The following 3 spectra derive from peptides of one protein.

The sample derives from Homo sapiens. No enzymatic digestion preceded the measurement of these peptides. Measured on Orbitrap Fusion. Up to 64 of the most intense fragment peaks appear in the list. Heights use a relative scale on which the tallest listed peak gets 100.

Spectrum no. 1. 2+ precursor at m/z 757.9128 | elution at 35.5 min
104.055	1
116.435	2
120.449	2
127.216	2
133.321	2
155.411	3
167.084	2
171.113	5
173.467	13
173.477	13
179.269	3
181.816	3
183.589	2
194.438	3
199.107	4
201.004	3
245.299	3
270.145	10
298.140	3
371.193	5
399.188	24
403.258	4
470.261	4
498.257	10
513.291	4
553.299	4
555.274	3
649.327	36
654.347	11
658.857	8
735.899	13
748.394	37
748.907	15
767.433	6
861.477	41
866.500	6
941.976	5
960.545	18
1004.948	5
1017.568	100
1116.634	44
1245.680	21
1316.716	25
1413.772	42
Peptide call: TPAEVGVLVGKDRSS
Assignment confidence: firm, 99%
Alternative assignments: none found
Fragment annotation: 1017.568 y10; 1116.634 y11; 1413.772 y14; 861.477 y8; 748.394 y7; 649.327 y6; 1316.716 y13; 399.188 b4; 1245.680 y12; 960.545 y9; 748.907 prec-H2O 2+; 654.347 b7; 270.145 b3; 498.257 b5; 658.857 y13 2+; 866.500 b9; 767.433 b8; 371.193 a4; 171.113 a2; 199.107 b2; 470.261 a5; 553.299 int(PAEVGV); 555.274 b6; 298.140 int(PAE)

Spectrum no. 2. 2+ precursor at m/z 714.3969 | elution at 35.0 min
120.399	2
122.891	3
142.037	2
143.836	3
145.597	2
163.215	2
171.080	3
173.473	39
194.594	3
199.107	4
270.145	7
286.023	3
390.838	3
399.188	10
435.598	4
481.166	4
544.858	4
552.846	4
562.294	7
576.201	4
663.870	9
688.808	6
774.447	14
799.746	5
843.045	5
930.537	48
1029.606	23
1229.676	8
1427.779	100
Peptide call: TPAEVGVLVGKDRS
Assignment confidence: firm, 99%
Alternative assignments: none found
Fragment annotation: 1427.779 prec; 930.537 y9; 1029.606 y10; 774.447 y7; 399.188 b4; 663.870 y13 2+; 1229.676 y12; 270.145 b3; 562.294 y5; 199.107 b2

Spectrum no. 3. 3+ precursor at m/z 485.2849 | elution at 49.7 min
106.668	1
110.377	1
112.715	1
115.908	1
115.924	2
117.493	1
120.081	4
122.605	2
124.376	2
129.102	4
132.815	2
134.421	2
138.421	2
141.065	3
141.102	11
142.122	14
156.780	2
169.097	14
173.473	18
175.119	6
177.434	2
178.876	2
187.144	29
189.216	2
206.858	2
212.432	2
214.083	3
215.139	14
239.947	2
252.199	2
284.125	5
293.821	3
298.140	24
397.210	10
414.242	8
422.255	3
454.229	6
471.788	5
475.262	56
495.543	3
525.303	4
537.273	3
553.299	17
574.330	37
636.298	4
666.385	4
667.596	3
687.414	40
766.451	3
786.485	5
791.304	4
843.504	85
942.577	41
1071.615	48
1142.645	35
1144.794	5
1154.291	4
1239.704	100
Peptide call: ITPAEVGVLVGKDR
Assignment confidence: firm, 99%
Alternative assignments: none found
Fragment annotation: 1239.704 y12; 843.504 y8; 475.262 y4; 1071.615 y10; 942.577 y9; 687.414 y6; 574.330 y5; 1142.645 y11; 187.144 a2; 298.140 int(PAE); 553.299 int(PAEVGV); 215.139 b2; 169.097 int(PA); 141.102 int(PA-CO); 397.210 int(PAEV); 175.119 y1; 454.229 int(PAEVG); 786.485 y7; 471.788 y9 2+; 422.255 y8 2+

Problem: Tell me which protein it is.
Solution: Profilin-1 (PFN1, P07737).

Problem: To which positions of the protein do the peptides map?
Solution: ITPAEVGVLVGKDR (43-56), TPAEVGVLVGKDRS (44-57), TPAEVGVLVGKDRSS (44-58).

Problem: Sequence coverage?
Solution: 16/140 residues (11%).